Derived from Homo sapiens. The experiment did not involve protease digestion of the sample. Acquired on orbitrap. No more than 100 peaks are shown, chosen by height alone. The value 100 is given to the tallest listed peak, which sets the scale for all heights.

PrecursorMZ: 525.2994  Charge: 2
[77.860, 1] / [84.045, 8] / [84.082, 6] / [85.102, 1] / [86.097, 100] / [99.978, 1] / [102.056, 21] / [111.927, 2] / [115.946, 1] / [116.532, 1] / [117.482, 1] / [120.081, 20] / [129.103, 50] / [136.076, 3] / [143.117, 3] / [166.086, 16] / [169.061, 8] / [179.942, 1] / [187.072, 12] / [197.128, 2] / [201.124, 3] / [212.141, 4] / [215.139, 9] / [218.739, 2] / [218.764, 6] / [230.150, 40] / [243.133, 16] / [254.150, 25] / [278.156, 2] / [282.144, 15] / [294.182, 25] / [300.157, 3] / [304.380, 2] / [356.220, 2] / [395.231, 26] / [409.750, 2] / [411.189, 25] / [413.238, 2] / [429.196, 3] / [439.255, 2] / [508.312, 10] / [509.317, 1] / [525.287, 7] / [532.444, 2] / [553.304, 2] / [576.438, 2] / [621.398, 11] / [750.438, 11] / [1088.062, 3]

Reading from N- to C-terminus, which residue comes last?
Phenylalanine [F].

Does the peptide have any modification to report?
No reportable modification.

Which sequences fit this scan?
EGIELITKF
Estimated confidence: 0.99

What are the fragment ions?
166.09: y(1), 294.18: y(2), 395.23: y(3), 508.31: y(4), 621.40: y(5), 750.44: y(6), 187.07: b(2), 300.16: b(3), 429.20: b(4), 169.06: b(2)-H2O, 282.14: b(3)-H2O, 411.19: b(4)-H2O, 102.06: a(1), 197.13: internal IT-H2O, 212.14: internal TK-H2O, 215.14: internal IT, 230.15: internal TK, 243.13: internal IE, 356.22: internal IEL, 413.24: internal GIEL, 84.05: E-H2O immonium, 84.08: K-NH3 immonium, 86.10: L/I immonium, 120.08: F immonium, 509.32: y(4) M+1

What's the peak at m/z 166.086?
That's y(1) at m/z 166.086, in other words the last residue (F), charge 1+.

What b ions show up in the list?
b2, b3 and b4.